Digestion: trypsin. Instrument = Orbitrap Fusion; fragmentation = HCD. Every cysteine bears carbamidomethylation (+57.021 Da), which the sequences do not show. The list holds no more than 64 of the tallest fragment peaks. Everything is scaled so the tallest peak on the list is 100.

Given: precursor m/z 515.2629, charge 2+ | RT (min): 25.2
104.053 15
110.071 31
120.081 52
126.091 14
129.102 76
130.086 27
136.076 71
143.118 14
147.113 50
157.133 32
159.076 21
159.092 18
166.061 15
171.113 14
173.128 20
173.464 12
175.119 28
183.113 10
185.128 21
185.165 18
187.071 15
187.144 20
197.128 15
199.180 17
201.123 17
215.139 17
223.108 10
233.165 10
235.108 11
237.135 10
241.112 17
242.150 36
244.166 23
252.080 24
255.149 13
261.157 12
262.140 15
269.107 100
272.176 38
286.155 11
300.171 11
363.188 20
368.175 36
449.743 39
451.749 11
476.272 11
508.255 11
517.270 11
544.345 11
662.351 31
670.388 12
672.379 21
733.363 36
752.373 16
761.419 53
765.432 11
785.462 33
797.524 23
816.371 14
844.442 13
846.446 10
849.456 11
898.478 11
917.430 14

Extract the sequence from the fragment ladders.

Precursor record: m/z 515.2629 | charge 2+ | neutral mass 1028.511 Da.

From the C-terminus, the y series, with water plus one proton (19.018) as its origin:
y1 147.113: +128.095 = K
y2 262.140: +115.027 = D
y3 363.188: +101.048 = T
y4 476.272: +113.084 = L/I
y5 662.351: +186.079 = W
y6 761.419: +99.068 = V
y7 898.478: +137.059 = H
From the final y ion to the full peptide (MH+): 131.04 = M

Reading the b ions from the N-terminus, with a proton (1.007) as the start:
b2 269.107: +268.100 = a gap that may be H + M (this step gives no order)
b3 368.175: +99.068 = V

The matching peptide is MHVWLTDK; 1028.511 Da is its calculated mass. The steps do not tell L from I, so the letters chosen there are not shown by the ladders.

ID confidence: 0.99
Annotation: 104.053 M immonium | 110.071 H immonium | 129.102 y1-H2O | 130.086 y1-NH3 | 147.113 y1 | 159.092 W immonium | 241.112 a2 | 262.140 y2 | 269.107 b2 | 363.188 y3 | 368.175 b3 | 449.743 y7^2 | 476.272 y4 | 662.351 y5 | 761.419 y6 | 898.478 y7